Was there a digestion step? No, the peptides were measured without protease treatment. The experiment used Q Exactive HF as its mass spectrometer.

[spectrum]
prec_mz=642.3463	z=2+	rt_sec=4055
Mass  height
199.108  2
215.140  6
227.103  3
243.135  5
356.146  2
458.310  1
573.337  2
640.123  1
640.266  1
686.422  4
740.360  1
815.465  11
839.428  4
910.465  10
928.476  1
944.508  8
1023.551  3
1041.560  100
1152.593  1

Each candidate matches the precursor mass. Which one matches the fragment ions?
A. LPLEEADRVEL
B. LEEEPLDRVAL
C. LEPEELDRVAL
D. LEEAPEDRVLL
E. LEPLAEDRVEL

Option C: LEPEELDRVAL. b and y ions that find a matching peak: 2 for A, 6 for B, 8 for C, 3 for D and 5 for E.

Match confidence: almost certain, 99%
Annotation: y9 = 1041.560; y7 = 815.465; y8 = 944.508; a2 = 215.140; b2 = 243.135; y6 = 686.422; int. EP = 227.103; y9-H2O = 1023.551; y5 = 573.337; int. EPE = 356.146; int. EP-CO = 199.108; b10 = 1152.593; int. PEELDR = 740.360; y4 = 458.310